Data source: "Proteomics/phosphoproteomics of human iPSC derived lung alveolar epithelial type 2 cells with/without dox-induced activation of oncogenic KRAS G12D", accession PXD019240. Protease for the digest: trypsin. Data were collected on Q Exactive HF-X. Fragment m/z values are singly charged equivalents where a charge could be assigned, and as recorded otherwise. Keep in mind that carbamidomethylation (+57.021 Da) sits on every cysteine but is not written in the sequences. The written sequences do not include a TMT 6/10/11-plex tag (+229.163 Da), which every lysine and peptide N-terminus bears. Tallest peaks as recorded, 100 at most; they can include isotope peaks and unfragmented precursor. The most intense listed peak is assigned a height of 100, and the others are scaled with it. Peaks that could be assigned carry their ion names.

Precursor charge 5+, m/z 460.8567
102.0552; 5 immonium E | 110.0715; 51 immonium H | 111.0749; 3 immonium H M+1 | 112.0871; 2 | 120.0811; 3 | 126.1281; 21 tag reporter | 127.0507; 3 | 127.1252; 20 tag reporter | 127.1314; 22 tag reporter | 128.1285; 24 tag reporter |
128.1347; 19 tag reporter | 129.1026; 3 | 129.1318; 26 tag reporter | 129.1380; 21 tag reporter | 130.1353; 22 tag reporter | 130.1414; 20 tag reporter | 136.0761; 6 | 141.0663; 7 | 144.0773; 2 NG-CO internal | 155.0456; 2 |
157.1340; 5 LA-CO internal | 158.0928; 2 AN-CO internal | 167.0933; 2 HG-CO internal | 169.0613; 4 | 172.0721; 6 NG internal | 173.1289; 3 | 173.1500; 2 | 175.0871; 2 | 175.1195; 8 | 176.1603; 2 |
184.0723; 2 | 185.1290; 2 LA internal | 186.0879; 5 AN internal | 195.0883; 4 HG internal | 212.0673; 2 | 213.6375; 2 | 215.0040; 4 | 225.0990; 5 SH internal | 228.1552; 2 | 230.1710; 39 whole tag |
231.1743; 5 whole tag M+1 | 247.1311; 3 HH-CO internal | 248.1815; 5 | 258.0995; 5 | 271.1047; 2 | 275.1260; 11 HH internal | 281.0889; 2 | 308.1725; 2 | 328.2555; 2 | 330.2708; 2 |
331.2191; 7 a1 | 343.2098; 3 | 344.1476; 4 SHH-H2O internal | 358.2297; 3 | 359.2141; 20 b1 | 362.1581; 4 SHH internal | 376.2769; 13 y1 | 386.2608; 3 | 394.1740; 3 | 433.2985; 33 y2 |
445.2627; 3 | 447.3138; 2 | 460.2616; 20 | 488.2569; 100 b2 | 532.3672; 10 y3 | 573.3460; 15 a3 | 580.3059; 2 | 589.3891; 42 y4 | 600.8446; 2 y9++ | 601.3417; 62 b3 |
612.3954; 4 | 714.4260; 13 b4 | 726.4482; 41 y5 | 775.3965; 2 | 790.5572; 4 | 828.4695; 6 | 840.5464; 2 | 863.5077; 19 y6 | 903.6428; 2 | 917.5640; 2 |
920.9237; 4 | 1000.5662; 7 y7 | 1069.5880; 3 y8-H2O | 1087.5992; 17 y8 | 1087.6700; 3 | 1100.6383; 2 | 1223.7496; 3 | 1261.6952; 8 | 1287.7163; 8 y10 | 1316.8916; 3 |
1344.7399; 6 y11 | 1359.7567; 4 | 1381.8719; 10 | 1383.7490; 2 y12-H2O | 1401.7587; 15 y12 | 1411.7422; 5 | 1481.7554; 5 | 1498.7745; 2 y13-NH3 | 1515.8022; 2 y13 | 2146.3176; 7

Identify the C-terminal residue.
Lysine, K.

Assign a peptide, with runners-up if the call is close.
EEILANGGSLSHHHGVGK (very strong)